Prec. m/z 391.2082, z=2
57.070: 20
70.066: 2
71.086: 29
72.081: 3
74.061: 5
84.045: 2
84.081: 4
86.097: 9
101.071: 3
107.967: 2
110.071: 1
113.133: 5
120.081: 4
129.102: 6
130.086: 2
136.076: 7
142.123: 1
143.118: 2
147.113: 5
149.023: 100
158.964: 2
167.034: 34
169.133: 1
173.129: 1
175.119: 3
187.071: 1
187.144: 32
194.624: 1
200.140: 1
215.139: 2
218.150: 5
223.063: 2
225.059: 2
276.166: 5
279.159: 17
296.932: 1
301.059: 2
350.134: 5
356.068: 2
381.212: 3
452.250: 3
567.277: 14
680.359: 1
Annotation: {"y1 +K": 147.11, "y2 +A": 218.15, "y3 +Y": 381.21, "y4 +A": 452.25, "y5 +D": 567.28, "y6 +I": 680.36, "b2 +TI": 215.14, "y1-H2O": 129.10, "y1-NH3": 130.09, "y2-H2O": 200.14, "a1": 74.06, "a2": 187.14, "internal-DAY": 350.13, "K-NH3 immonium": 84.08, "L/I immonium": 86.10, "Y immonium": 136.08}
Best candidate: TIDAYAK (99%)
Modified residues: none | Precursor mass error: +0.1 ppm | Backbone bonds with an ion: 6 of 6 | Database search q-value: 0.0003 | From protein: Elongation factor 1-alpha (ef1a, A0A060HQ54) | Position in protein: 39-45 | Taxon: Nitrososphaera viennensis | Order taken from the database: none

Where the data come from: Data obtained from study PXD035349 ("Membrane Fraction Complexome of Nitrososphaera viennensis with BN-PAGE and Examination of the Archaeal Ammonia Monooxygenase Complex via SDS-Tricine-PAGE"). The sample is from Nitrososphaera viennensis EN76. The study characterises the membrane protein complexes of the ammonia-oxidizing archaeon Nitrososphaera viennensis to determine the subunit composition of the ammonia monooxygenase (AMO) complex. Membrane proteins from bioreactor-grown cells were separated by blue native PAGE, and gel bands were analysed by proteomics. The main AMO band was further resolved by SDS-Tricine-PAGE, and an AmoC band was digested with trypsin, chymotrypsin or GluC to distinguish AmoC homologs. Sample conditions: strain: EN76; material: membrane fraction; medium: freshwater medium with ammonium chloride and pyruvate; setting: continuous bioreactor culture; extract: n-dodecyl-beta-D-maltoside solubilised membrane proteins, gel bands. Digestion enzyme: trypsin. The instrument was Q Exactive HF. Multiply charged fragments may be listed at their singly charged m/z, since the data were charge-deconvoluted.